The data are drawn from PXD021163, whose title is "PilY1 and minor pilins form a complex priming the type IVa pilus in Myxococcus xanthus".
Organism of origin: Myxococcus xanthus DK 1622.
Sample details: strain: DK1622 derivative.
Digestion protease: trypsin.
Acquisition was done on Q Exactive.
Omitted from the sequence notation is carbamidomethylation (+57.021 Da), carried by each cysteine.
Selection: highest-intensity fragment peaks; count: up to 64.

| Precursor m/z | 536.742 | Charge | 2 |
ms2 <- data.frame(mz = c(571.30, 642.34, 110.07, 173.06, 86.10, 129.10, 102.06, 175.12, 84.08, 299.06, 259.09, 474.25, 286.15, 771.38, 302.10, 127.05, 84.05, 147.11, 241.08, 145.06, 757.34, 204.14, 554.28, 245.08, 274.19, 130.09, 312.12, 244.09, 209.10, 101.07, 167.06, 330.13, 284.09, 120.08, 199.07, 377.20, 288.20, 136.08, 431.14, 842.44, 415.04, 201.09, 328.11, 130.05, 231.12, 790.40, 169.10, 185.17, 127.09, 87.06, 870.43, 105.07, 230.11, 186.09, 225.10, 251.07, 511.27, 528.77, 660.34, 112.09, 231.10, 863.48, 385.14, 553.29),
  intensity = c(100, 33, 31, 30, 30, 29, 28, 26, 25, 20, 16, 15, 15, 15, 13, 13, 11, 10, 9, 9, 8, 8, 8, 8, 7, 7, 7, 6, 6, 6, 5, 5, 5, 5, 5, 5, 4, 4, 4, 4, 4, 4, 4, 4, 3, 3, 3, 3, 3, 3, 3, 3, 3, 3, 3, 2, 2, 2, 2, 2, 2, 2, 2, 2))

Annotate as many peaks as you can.
ion	m/z
y1	175.12
y3	377.20
y4	474.25
y5	571.30
y5++	286.15
y6	642.34
y7	771.38
b2	173.06
b3	302.10
b4	431.14
y5-NH3	554.28
b3-H2O	284.09
a2	145.06
int. AP	169.10
int. EA	201.09
int. EE-CO	231.10
int. EE-H2O	241.08
int. DE	245.08
int. EE	259.09
int. EEA-H2O	312.12
int. EEA	330.13
Imm-E-H2O	84.05
Imm-E	102.06
Imm-R-NH3	112.09

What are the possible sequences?
- GDEEAPPAMR, 99%

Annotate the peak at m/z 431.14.
m/z 431.14 corresponds to b4, i.e. the first 4 residues (GDEE), charge 1+.

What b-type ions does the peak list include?
b2, b3 and b4.